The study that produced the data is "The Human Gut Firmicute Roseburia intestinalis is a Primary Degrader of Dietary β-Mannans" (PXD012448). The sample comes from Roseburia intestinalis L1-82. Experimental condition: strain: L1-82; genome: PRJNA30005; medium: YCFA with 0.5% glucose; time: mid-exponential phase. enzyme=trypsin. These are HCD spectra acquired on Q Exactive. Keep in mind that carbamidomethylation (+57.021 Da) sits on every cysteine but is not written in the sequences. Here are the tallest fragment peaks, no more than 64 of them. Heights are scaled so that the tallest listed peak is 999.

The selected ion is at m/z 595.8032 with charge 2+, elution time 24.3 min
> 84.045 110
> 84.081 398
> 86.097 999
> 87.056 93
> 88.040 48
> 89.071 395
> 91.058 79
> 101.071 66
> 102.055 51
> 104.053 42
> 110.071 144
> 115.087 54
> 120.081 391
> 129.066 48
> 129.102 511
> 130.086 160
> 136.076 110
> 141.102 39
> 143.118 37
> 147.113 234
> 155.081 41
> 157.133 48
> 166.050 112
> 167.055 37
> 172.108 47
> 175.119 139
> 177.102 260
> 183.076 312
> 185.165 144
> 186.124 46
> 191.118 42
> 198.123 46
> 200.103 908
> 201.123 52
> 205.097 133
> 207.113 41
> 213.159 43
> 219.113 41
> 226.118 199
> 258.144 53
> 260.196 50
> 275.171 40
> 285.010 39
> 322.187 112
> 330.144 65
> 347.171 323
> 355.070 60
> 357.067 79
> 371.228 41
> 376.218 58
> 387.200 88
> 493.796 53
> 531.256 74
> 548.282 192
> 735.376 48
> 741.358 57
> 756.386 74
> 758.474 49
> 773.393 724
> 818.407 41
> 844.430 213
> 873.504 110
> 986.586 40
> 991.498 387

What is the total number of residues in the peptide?
Residue count: 10.

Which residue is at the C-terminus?
Arginine, i.e. R.

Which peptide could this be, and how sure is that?
1) AQFAPQPEFR, probability 99%

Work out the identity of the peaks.
175.12 = y1, 322.19 = y2, 548.28 = y4, 773.39 = y6, 387.20 = y6²⁺, 844.43 = y7, 991.50 = y8, 200.10 = b2, 347.17 = b3, 531.26 = y4-NH3, 183.08 = b2-NH3, 330.14 = b3-NH3, 172.11 = a2, 191.12 = internal-FA-CO, 198.12 = internal-PQ-CO, 219.11 = internal-FA, 226.12 = internal-PQ, 84.05 = immonium E-H2O, 101.07 = immonium Q, 102.06 = immonium E, 120.08 = immonium F

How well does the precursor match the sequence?
m/z (calc) = 595.8013; error = +3.2 ppm.

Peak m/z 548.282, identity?
Ion: y4. m/z: 548.282. Corresponds to the last 4 residues (PEFR), charge 1+.